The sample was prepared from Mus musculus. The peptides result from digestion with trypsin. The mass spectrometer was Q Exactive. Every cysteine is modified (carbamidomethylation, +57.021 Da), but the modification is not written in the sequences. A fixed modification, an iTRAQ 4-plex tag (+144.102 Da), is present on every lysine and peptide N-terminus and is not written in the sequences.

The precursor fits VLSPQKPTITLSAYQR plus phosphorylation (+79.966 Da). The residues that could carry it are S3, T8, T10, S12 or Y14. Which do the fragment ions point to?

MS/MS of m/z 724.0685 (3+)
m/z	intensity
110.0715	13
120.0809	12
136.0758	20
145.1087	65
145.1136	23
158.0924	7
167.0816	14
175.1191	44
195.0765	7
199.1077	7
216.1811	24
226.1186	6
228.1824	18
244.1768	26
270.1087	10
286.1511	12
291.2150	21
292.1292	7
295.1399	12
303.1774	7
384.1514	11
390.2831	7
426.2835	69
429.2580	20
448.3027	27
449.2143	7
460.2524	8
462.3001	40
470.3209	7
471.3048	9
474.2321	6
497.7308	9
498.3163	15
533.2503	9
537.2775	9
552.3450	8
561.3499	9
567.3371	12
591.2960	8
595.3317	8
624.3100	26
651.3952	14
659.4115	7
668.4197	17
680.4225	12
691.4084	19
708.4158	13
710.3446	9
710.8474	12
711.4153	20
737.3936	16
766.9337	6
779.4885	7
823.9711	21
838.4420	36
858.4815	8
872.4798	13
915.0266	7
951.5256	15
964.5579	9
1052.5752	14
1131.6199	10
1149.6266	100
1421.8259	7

The residue carrying it is S3: VLS(+79.97)PQKPTITLSAYQR. S3, not T8, is consistent with y11²⁺ at 711.4153, y13²⁺ at 823.9711 and y10 at 1149.6266. The ions y13²⁺ at 823.9711, y7 at 838.4420 and y10 at 1149.6266 fit S3 and not T10. The modification must be on S3, not on S12, to fit y5 at 624.3100, y7 at 838.4420 and y10 at 1149.6266.

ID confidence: 0.99
Identified fragments: 175.1191 -> y1; 303.1774 -> y2; 537.2775 -> y4; 624.3100 -> y5; 737.3936 -> y6; 838.4420 -> y7; 951.5256 -> y8; 1052.5752 -> y9; 1149.6266 -> y10; 1421.8259 -> y11; 711.4153 -> y11²⁺; 823.9711 -> y13²⁺; 244.1768 -> b1; 158.0924 -> y1-NH3; 286.1511 -> y2-NH3; 449.2143 -> y3-NH3; 1131.6199 -> y10-H2O; 766.9337 -> y12-NH3²⁺; 858.4815 -> y14-H3PO4²⁺; 915.0266 -> y15-H3PO4²⁺; 426.2835 -> b3-H3PO4; 651.3952 -> b5-H3PO4; 462.3001 -> b6-H3PO4²⁺; 561.3499 -> b8-H3PO4²⁺; 668.4197 -> b10-H3PO4²⁺; 216.1811 -> a1; 691.4084 -> prec-H3PO4³⁺; 199.1077 -> internal-PT; 226.1186 -> internal-PQ; 292.1292 -> internal-YQ; 471.3048 -> internal-KPT; 498.3163 -> internal-PQK; 136.0758 -> imm(Y); 145.1087 -> tag ion